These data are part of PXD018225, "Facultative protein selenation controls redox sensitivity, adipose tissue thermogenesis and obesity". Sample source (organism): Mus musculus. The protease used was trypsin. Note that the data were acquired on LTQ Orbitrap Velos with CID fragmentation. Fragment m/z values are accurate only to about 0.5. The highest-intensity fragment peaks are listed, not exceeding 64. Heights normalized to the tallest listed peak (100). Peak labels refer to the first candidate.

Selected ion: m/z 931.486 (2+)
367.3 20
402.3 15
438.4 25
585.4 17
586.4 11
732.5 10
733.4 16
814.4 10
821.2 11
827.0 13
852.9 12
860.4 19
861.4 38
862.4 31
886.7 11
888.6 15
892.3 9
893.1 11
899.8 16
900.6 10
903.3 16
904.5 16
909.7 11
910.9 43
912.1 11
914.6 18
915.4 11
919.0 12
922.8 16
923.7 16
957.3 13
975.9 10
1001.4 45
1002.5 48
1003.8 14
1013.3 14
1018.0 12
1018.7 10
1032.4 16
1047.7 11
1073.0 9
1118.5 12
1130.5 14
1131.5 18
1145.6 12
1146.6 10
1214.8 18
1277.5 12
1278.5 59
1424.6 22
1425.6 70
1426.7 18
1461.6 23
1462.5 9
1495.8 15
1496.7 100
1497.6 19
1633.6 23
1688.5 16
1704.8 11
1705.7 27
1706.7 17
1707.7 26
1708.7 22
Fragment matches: 402.3 y3 +NIR; 1001.4 y8; 1130.5 y9 +E; 1277.5 y10 +F; 1424.6 y11 +F; 1495.8 y12 +A; 367.3 b1 +[TMT6plex]-H; 438.4 b2 +A; 585.4 b3 +F; 732.5 b4 +F; 861.4 b5 +E; 1145.6 b8 +GLN; 814.4 y6-17; 1146.6 b8 isotope
Candidate sequences:
1. [TMT6plex]-HAFFEGLNWENIR (prob. 0.99)
Chemical formula: C84[13C]4H125N22[15N]O22
Intensity explained: 21%
Backbone bonds with an ion: 7 of 12
Protein match: Serine/threonine-protein kinase MRCK beta (Cdc42bpb, Q7TT50)
Precursor neutral mass: 1860.957 Da